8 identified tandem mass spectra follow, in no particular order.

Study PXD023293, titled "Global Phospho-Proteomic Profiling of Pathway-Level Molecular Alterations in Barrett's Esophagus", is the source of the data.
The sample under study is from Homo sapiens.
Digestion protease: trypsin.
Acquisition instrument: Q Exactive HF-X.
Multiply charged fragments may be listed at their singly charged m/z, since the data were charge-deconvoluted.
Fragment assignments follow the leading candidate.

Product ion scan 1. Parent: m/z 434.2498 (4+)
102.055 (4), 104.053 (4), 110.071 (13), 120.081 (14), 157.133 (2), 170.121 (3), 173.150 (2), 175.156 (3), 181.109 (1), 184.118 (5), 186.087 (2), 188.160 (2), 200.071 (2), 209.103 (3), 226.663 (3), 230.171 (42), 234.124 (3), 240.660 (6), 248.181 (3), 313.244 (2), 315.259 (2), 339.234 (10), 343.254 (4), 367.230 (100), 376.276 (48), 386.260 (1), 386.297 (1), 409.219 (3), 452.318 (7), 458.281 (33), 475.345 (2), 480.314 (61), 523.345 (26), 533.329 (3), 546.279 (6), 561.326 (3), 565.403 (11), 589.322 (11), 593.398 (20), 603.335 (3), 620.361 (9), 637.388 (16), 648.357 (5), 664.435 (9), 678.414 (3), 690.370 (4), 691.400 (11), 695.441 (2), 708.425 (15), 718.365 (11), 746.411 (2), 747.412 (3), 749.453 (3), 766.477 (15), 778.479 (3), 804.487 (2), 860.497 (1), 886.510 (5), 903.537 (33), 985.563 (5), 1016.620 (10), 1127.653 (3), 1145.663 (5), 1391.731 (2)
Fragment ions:
376.276  y1 +K[+229.1629]
695.441  y3 +YR
766.477  y4 +A
903.537  y5 +H
1016.620  y6 +I
1145.663  y7 +E
1391.731  y9 +DM
343.254  b1 +[+229.1629]-L
458.281  b2 +D
589.322  b3 +M
718.365  b4 +E
678.414  y3-NH3
749.453  y4-NH3
886.510  y5-NH3
1127.653  y7-H2O
315.259  a1
561.326  a3
690.370  a4
102.055  Imm-E
104.053  Imm-M
110.071  Imm-H
230.171  intact tag
Ranked matches:
1. [+229.1629]-LDMEIHAYRK[+229.1629] (almost certain, 99%)

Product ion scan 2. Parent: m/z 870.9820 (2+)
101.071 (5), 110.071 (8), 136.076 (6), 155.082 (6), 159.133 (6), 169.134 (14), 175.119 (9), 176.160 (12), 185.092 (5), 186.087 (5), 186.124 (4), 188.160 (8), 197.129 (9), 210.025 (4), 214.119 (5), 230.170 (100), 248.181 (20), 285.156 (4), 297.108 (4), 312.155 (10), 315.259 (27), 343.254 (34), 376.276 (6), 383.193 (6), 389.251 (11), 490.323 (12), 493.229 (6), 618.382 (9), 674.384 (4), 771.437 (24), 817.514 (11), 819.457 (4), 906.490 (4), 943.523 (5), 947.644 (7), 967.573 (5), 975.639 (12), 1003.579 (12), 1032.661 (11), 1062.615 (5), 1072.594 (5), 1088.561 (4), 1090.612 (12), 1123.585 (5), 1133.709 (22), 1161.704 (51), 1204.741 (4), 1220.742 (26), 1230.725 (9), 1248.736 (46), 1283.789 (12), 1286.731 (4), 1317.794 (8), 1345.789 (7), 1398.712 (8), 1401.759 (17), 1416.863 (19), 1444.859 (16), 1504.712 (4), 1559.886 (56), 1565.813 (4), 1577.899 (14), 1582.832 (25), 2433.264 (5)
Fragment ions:
297.108  y2 +DY
493.229  y4 +PV
1123.585  y8
1398.712  y10 +FQ
343.254  b1 +[+229.1629]-I
490.323  b2 +F
618.382  b3 +Q
975.639  b4 +K[+229.1629]
1032.661  b5 +G
1161.704  b6 +E
1248.736  b7 +S
1345.789  b8 +P
1444.859  b9 +V
1559.886  b10 +D
1230.725  b7-H2O
771.437  b10-H2O++
315.259  a1
947.644  a4
1133.709  a6
1220.742  a7
1317.794  a8
1416.863  a9
169.134  internal-PV-CO
185.092  internal-SP
197.129  internal-PV
312.155  internal-PVD
101.071  Imm-Q
136.076  Imm-Y
230.170  intact tag
Ranked matches:
1. [+229.1629]-IFQK[+229.1629]GESPVDY (almost certain, 99%)

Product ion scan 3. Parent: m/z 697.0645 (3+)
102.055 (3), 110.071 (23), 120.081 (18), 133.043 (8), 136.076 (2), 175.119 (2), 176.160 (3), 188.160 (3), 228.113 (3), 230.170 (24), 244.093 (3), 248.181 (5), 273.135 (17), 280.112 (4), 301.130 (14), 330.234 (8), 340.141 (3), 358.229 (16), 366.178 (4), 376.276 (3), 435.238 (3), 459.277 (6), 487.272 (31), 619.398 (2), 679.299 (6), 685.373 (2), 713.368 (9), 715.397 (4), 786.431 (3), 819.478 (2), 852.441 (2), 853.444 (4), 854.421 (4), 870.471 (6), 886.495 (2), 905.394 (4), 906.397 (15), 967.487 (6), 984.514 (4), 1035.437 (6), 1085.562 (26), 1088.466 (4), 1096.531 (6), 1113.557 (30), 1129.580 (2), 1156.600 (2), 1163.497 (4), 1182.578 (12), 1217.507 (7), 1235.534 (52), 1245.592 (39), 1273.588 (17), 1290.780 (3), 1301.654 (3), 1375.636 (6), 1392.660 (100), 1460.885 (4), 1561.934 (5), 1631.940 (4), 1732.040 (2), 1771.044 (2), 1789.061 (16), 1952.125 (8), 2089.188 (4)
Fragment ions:
376.276  y1 +K[+229.1629]
619.398  y4 +TAA
819.478  y6 +AE
1290.780  y8 +NK[+229.1629]
1460.885  y10 +GL
1561.934  y11 +T
1732.040  y13 +GL
1789.061  y14 +G
1952.125  y15 +Y
301.130  b2 +HY
786.431  b13++
1771.044  y14-H2O
340.141  b3-H2O
273.135  a2
2089.188  precursor
102.055  Imm-E
110.071  Imm-H
136.076  Imm-Y
230.170  intact tag
Ranked matches:
1. HYGGLTGLNK[+229.1629]AETAAK[+229.1629] (highly likely, 95%)

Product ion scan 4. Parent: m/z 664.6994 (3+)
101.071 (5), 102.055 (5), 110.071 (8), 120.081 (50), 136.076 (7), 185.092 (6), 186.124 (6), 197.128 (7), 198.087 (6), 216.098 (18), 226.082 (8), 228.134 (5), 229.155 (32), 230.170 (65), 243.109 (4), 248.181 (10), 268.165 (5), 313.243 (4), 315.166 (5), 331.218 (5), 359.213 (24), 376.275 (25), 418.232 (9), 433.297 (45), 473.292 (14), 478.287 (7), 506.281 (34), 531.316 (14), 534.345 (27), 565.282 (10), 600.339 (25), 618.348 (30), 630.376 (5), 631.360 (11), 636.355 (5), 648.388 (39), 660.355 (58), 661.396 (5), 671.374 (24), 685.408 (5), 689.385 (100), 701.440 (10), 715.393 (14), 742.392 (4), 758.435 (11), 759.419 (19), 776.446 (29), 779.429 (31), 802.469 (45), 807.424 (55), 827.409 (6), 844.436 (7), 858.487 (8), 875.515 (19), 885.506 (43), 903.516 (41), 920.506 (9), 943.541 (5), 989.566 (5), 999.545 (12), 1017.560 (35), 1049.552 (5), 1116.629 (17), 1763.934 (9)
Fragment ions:
229.155  y2 +PL
701.440  y4 +K[+229.1629]D
943.541  y6 +NQ
359.213  b1 +[+229.1629]-E
506.281  b2 +F
660.355  b4 +PG
807.424  b5 +F
920.506  b6 +L
1049.552  b7 +E
1763.934  b11
331.218  a1
478.287  a2
779.429  a5
715.393  internal-NQK[+229.1629]D
101.071  Imm-Q
102.055  Imm-E
120.081  Imm-F
230.170  intact tag
Ranked matches:
1. [+229.1629]-EFPGFLENQK[+229.1629]DPL (almost certain, 99%)

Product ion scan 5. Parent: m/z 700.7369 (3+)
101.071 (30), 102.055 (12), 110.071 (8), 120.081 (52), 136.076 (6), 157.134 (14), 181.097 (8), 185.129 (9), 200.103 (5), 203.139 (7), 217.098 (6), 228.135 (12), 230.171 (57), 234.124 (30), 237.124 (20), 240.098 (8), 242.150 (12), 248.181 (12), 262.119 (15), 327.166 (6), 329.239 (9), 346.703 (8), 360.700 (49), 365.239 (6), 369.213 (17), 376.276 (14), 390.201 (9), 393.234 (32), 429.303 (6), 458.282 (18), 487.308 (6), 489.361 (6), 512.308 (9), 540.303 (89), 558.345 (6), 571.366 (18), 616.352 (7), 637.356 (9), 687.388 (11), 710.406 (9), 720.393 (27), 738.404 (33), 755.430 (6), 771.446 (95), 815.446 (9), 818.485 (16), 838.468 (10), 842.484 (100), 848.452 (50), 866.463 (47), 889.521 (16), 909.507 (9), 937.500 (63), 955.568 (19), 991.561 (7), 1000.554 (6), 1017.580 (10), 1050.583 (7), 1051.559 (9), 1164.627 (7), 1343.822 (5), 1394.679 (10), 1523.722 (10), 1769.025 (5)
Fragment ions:
203.139  y2 +LA
818.485  y5 +K[+229.1629]EE
889.521  y6 +A
1017.580  y7 +Q
329.239  b1 +[+229.1629]-V
458.282  b2 +E
571.366  b3 +L
771.446  b5 +EA
842.484  b6 +A
955.568  b7 +L
1769.025  b12
185.129  y2-H2O
1000.554  y7-NH3
558.345  internal-AK[+229.1629]E
616.352  internal-K[+229.1629]EE
687.388  internal-AK[+229.1629]EE
101.071  Imm-Q
102.055  Imm-E
230.171  intact tag
Ranked matches:
1. [+229.1629]-VELEAALQQAK[+229.1629]EELA (almost certain, 99%)

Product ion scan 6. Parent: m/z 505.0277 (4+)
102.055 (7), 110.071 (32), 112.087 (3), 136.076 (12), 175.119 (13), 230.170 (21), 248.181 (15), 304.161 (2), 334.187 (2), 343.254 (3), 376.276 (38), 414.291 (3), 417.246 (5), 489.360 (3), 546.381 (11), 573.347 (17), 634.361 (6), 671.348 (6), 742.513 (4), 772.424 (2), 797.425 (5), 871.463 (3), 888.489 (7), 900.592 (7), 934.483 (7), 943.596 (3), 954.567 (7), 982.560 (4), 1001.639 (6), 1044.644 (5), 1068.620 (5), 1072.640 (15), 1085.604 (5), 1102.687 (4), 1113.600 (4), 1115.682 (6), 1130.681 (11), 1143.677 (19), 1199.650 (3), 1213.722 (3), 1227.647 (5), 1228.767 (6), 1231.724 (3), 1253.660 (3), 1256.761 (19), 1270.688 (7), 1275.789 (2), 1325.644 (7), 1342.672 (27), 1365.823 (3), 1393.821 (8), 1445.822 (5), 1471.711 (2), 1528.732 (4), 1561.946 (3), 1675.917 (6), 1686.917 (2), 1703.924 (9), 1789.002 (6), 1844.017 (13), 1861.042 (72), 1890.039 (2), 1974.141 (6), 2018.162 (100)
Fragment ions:
376.276  y1 +K[+229.1629]
489.360  y2 +L
546.381  y3 +G
772.424  b6
982.560  b8 +PL
1113.600  b9 +M
1227.647  b10 +N
1342.672  b11 +D
1471.711  b12 +E
1528.732  b13 +G
1325.644  b11-NH3
954.567  a8
1085.604  a9
1199.650  a10
102.055  Imm-E
112.087  Imm-R-NH3
230.170  intact tag
Ranked matches:
1. RSC[+57.0215]LVRPLMNDEGLK[+229.1629] (almost certain, 99%)

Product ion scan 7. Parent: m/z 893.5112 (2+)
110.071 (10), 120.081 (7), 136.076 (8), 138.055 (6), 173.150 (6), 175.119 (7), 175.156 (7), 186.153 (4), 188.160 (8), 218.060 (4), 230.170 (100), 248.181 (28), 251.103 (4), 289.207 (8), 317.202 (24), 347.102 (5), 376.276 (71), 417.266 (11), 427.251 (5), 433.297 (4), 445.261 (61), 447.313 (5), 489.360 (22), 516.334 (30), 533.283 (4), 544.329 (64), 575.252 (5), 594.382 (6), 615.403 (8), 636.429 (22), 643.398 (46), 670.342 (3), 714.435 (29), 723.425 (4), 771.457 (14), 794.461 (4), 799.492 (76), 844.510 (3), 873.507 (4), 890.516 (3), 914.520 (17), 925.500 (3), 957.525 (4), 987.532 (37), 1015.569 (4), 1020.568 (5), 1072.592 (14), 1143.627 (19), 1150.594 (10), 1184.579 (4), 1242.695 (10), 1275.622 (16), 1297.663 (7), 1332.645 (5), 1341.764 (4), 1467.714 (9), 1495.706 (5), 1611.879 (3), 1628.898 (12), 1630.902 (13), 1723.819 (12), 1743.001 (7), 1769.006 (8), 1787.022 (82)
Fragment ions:
376.276  y1 +K[+229.1629]
489.360  y2 +I
636.429  y3 +F
799.492  y4 +Y
914.520  y5 +N[+0.9840]
1015.569  y6 +T
1072.592  y7 +G
1143.627  y8 +A
1242.695  y9 +V
1341.764  y10 +V
317.202  b1 +[+229.1629]-S
445.261  b2 +Q
544.329  b3 +V
643.398  b4 +V
714.435  b5 +A
771.457  b6 +G
987.532  b8 +TN[+0.9840]
1150.594  b9 +Y
1297.663  b10 +F
427.251  b2-H2O
289.207  a1
417.266  a2
516.334  a3
615.403  a4
120.081  Imm-F
136.076  Imm-Y
230.170  intact tag
Ranked matches:
1. [+229.1629]-SQVVAGTN[+0.9840]YFIK[+229.1629] (almost certain, 99%)

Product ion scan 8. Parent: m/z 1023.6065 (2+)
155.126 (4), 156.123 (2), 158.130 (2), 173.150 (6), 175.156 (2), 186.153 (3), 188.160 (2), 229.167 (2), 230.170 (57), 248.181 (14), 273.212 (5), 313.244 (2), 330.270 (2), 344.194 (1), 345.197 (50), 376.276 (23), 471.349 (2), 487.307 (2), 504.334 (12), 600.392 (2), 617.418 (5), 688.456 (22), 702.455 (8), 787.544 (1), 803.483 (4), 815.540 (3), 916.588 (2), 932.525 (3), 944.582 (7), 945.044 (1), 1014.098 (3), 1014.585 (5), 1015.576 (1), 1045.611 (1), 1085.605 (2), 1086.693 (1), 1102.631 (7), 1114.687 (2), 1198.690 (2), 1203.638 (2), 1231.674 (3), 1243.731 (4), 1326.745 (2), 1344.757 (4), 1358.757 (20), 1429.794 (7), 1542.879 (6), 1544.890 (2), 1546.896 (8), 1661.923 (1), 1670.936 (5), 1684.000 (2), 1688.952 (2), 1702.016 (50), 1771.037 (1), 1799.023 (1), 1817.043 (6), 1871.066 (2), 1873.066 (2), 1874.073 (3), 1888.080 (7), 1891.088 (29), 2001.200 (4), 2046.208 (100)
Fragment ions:
376.276  y1 +K[+229.1629]
504.334  y2 +Q
617.418  y3 +L
688.456  y4 +A
803.483  y5 +D
932.525  y6 +E
1045.611  y7 +L
1102.631  y8 +G
1231.674  y9 +E
1344.757  y10 +L
1702.016  y11 +K[+229.1629]
345.197  b1 +[+229.1629]-N[+0.9840]
702.455  b2 +K[+229.1629]
815.540  b3 +L
944.582  b4 +E
1114.687  b6 +GL
1243.731  b7 +E
1358.757  b8 +D
1429.794  b9 +A
1542.879  b10 +L
1670.936  b11 +Q
487.307  y2-NH3
600.392  y3-NH3
1085.605  y8-NH3
1326.745  y10-H2O
1684.000  y11-H2O
787.544  a3
916.588  a4
1086.693  a6
2046.208  precursor
471.349  internal-K[+229.1629]L
230.170  intact tag
Ranked matches:
1. [+229.1629]-N[+0.9840]K[+229.1629]LEGLEDALQK[+229.1629] (almost certain, 99%)